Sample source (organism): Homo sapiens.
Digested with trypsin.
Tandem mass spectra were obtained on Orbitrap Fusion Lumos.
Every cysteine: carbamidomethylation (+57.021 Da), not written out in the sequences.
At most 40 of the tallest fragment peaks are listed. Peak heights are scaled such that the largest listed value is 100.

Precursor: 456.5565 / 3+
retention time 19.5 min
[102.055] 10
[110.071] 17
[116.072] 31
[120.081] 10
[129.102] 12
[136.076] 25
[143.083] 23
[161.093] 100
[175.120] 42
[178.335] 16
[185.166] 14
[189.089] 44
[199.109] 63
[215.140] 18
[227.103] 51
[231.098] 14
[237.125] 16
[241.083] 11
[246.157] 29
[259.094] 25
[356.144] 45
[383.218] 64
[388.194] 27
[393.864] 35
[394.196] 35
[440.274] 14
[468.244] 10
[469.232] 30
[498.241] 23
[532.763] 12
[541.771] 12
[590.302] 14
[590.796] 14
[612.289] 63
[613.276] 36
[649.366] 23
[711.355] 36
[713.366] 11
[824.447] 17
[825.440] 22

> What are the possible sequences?
TSPEELVNDHAR
Probability: 99%

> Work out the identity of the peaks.
175.120 [y1] | 246.157 [y2] | 383.218 [y3] | 498.241 [y4] | 612.289 [y5] | 711.355 [y6] | 824.447 [y7] | 541.771 [y9(2+)] | 590.302 [y10(2+)] | 393.864 [y10(3+)] | 189.089 [b2] | 468.244 [y8-H2O(2+)] | 532.763 [y9-H2O(2+)] | 161.093 [a2] | 199.109 [internal-PE-CO] | 227.103 [internal-PE] | 231.098 [internal-EE-CO] | 241.083 [internal-EE-H2O] | 259.094 [internal-EE] | 469.232 [internal-PEEL] | 102.055 [imm E] | 110.071 [imm H] | 394.196 [y10(3+) M+1]